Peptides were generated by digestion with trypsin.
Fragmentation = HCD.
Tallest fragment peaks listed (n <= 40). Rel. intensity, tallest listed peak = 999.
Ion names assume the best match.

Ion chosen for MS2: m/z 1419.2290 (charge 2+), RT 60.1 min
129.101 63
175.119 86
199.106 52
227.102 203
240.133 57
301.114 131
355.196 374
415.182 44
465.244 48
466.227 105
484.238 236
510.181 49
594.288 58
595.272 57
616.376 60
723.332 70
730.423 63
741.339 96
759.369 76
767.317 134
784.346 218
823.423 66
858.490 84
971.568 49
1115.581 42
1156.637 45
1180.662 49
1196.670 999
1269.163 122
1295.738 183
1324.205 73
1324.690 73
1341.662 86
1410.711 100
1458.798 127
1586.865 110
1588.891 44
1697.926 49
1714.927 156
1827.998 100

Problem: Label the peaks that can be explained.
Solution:
- y1, 175.119
- y5, 616.376
- y6, 730.423
- y7, 858.490
- y8, 971.568
- y10, 1196.670
- y11, 1295.738
- y12, 1458.798
- y13, 1586.865
- y14, 1714.927
- y15, 1827.998
- y21^2+, 1269.163
- b2, 301.114
- b6, 784.346
- y22-H2O^2+, 1324.205
- y22-NH3^2+, 1324.690
- b4-NH3, 510.181
- b6-NH3, 767.317
- prec-NH3^2+, 1410.711
- int PE-CO, 199.106
- int PE, 227.102
- int PEK, 355.196
- int PEKE, 484.238
- int PELQQY, 759.369

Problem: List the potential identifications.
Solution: [+43.0058]-EQPEKEPELQQYVPQLQNNTILR
Match confidence: high
Not ruled out: none close

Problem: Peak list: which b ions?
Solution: b2 and b6.

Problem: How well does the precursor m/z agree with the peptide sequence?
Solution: The deviation from the calculated m/z of 1419.2250 is +2.8 ppm.